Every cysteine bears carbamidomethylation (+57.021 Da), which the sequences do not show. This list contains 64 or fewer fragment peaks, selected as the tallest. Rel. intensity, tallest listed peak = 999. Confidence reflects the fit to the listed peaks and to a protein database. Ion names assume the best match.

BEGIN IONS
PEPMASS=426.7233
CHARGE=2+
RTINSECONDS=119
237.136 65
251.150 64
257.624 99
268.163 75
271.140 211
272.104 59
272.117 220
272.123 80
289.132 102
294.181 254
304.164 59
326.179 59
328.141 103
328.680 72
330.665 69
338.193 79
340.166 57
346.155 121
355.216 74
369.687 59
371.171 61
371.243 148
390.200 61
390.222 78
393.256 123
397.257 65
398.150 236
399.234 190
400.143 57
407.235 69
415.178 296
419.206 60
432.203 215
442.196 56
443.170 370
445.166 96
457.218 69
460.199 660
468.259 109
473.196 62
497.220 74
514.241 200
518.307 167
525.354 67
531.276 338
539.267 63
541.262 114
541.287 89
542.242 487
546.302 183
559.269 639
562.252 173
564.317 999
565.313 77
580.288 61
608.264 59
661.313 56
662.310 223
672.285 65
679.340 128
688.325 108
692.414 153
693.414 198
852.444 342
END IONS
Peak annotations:
y2+ +FK: 294.181
y3+ +V: 393.256
y5+ +GN: 564.317
y6+ +K: 692.414
b2+ +CK: 289.132
b3+ +G: 346.155
b4+ +N: 460.199
b5+ +V: 559.269
y6-NH3++: 338.193
b2-NH3+: 272.104
b3-H2O+: 328.141
b4-NH3+: 443.170
b5-H2O+: 541.262
b5-NH3+: 542.242
b6-H2O+: 688.325
a4+: 432.203
a5+: 531.276
precursor+: 852.444
int. GNV: 271.140
int. KGNV: 399.234
Hits:
1. CKGNVFK [0.98]
PTMs: only the fixed ones
Molecular formula: C37H61N11O10S
Share of listed intensity explained: 56%
Bond coverage: 5 of 6
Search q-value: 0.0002
Observed mass: 851.432 Da
Order taken from the database: F6-K7

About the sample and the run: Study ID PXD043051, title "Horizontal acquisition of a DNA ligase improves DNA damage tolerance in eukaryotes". Organism(s): Adineta vaga. Conditions of this sample: material: whole animal soluble protein extract. Enzyme: trypsin. The mass spectrometer was timsTOF Pro.